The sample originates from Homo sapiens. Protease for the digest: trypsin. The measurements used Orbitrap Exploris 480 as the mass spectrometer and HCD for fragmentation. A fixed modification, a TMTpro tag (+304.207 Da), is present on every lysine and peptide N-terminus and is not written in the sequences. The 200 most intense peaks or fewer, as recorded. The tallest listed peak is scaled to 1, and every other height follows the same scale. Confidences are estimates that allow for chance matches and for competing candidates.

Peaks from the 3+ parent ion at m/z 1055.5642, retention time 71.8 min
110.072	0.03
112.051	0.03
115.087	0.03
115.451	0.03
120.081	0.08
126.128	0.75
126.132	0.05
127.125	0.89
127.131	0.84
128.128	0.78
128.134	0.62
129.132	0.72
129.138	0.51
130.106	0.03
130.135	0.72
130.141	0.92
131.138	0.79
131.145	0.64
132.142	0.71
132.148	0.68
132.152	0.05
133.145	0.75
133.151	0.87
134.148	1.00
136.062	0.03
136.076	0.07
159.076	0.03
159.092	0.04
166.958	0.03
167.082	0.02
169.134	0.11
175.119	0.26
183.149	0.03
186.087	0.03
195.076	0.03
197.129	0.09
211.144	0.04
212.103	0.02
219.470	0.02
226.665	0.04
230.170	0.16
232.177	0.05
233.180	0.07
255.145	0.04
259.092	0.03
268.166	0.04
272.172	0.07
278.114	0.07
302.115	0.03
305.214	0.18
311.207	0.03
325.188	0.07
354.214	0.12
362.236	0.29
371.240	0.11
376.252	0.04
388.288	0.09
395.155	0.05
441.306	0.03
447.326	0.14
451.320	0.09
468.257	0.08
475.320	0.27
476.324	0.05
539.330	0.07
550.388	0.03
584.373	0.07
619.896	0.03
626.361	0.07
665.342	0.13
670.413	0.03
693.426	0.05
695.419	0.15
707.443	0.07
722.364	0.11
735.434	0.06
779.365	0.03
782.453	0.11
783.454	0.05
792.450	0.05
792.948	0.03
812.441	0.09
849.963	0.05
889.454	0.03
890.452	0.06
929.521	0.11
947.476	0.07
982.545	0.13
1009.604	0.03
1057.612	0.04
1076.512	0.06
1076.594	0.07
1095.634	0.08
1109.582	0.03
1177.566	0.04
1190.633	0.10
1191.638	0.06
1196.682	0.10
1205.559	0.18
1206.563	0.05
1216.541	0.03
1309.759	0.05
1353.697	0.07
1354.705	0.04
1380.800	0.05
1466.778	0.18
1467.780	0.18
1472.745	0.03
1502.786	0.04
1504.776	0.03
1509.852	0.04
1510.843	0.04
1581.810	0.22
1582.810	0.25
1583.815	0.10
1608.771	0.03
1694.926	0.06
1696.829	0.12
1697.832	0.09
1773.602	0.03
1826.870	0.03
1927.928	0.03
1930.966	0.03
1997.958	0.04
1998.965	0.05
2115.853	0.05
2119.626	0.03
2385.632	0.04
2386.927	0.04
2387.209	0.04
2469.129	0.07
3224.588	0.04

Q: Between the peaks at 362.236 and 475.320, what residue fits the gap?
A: That is a gap of 113.084, so it matches leucine or isoleucine (L/I) (residue mass 113.084).

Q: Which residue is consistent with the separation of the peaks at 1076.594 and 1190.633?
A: The separation is 114.039, consistent with asparagine (N) at residue mass 114.043.

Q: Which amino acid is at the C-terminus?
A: R = arginine.

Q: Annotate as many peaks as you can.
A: [(175.12, "y1"), (371.24, "y3"), (695.42, "y6"), (782.45, "y7"), (929.52, "y8"), (1076.59, "y9"), (1190.63, "y10"), (1353.70, "y11"), (1466.78, "y12"), (1581.81, "y13"), (1696.83, "y14"), (1997.96, "y17"), (362.24, "b1"), (475.32, "b2"), (735.43, "b4"), (584.37, "b5^2"), (619.90, "b6^2"), (670.41, "b7^2"), (792.45, "b9^2"), (849.96, "b10^2"), (354.21, "y3-17"), (468.26, "y4-17"), (1109.58, "b14-18^2"), (447.33, "a2"), (707.44, "a4"), (169.13, "internal-PV-28"), (183.15, "internal-LP-28"), (197.13, "internal-PV"), (211.14, "internal-LP"), (212.10, "internal-NP"), (278.11, "internal-YN"), (325.19, "internal-PLN"), (693.43, "internal-PYK"), (120.08, "immonium F"), (136.08, "immonium Y"), (305.21, "intact tag"), (126.13, "reporter ion"), (126.13, "reporter ion"), (127.13, "reporter ion"), (127.13, "reporter ion"), (128.13, "reporter ion"), (128.13, "reporter ion"), (129.13, "reporter ion"), (129.14, "reporter ion"), (130.14, "reporter ion"), (130.14, "reporter ion"), (131.14, "reporter ion"), (131.15, "reporter ion"), (132.14, "reporter ion"), (132.15, "reporter ion"), (132.15, "reporter ion"), (133.15, "reporter ion"), (133.15, "reporter ion"), (134.15, "reporter ion"), (476.32, "b2 M+1"), (783.45, "y7 M+1"), (792.95, "b9^2 M+1"), (1191.64, "y10 M+1"), (1354.71, "y11 M+1"), (1467.78, "y12 M+1"), (1582.81, "y13 M+1"), (1583.82, "y13 M+2"), (1697.83, "y14 M+1"), (1998.97, "y17 M+1")]

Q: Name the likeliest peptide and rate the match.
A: GLPYKATEN[+0.9840]DIYNFFSPLNPVR
Confidence: 0.99

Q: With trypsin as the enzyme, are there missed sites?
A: 1; cleavage was missed after K5.